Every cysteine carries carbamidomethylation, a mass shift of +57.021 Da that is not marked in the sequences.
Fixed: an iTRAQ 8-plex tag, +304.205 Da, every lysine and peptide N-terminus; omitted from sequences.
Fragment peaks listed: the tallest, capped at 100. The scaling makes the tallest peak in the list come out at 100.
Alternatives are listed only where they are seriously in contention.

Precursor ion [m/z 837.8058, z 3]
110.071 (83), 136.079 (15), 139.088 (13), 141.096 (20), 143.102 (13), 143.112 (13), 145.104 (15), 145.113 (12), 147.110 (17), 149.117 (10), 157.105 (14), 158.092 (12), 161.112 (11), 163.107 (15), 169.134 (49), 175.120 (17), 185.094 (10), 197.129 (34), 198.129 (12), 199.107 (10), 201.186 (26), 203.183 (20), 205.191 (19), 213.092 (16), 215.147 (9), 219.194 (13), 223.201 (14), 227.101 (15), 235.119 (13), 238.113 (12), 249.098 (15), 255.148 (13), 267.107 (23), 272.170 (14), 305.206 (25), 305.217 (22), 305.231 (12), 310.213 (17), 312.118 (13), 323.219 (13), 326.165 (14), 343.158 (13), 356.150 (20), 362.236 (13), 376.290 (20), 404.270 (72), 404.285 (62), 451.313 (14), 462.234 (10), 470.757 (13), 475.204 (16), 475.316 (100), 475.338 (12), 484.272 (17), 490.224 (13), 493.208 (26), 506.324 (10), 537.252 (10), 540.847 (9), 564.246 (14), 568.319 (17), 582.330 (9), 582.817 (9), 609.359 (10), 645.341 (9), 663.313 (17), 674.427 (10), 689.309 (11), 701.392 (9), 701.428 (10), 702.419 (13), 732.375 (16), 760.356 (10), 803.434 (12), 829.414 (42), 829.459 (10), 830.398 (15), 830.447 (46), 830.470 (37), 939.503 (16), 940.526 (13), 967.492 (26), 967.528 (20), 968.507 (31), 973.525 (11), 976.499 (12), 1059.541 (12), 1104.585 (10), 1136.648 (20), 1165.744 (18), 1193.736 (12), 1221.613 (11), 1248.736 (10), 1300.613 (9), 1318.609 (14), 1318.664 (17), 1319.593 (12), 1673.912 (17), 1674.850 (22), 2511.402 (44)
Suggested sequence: GVVRPGPLLPGSTFPSASSQPR, 90%
Modifications: only the fixed ones | Elemental formula: C105[13C]7H183N32[15N]O32 | Precursor error: +1.7 ppm | Backbone bonds with an ion: 10 of 21 | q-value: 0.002 | Protein match: Sorbin and SH3 domain containing 1 (SORBS1, A0ABI7WUS8) | Location: 174-195 | Neutral mass: 2510.396 Da | Order not shown by the fragments: V2-L8, P10-G11, S12-T13, A17-Q20
Explained peaks: 158.092 is y1-NH3, 175.120 is y1, 255.148 is y2-NH3, 272.170 is y2, 305.217 is cleaved tag, 362.236 is b1, 540.847 is b8++, 645.341 is y6, 674.427 is b11++, 732.375 is y7, 829.414 is y8, 967.528 is y19-H2O++, 976.499 is y9, 1059.541 is y10-H2O, 1300.613 is y13-H2O, 1318.664 is y13, 2511.402 is precursor

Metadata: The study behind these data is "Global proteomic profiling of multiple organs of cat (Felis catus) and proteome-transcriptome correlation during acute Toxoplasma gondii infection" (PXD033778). The sample was sourced from Felis catus. Sample details: time: 7 days post-infection. For digestion, trypsin was used. Note that the instrument was TripleTOF 5600.